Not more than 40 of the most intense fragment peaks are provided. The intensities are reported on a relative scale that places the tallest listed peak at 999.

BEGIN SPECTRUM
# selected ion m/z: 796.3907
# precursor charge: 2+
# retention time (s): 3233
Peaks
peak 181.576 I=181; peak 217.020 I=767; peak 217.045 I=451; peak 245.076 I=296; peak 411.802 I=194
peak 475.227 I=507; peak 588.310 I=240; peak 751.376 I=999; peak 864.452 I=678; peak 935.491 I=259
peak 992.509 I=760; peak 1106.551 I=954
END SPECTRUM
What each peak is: 475.227 y(4) | 588.310 y(5) | 751.376 y(6) | 864.452 y(7) | 935.491 y(8) | 992.509 y(9) | 1106.551 y(10) | 245.076 b(2)
Peptide: EDLQNGAIYINGER
Certainty: 99%
Alternatives: none found
Chemical formula: C67H106N20O25
Calculated mass: 1590.7638 Da
Mass error: +1.9 ppm
Matched intensity: 75%
Backbone bonds with an ion: 8 of 13
Protein match: Tyrosine--tRNA ligase (tyrS, Q8DS44)
Location: 372-385
Protein's organism: Streptococcus mutans
Residues the ladder does not order: E1-D2, L3-Q4, N11-R14

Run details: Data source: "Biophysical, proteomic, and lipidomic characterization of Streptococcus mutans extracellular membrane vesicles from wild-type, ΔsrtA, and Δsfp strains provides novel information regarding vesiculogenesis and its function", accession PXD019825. The sample was obtained from Streptococcus mutans serotype C. The sample: material: cytoplasmic membrane; medium: Terleckyj defined medium; genotype: sfp deletion. The digesting enzyme was trypsin. Run on Q Exactive HF.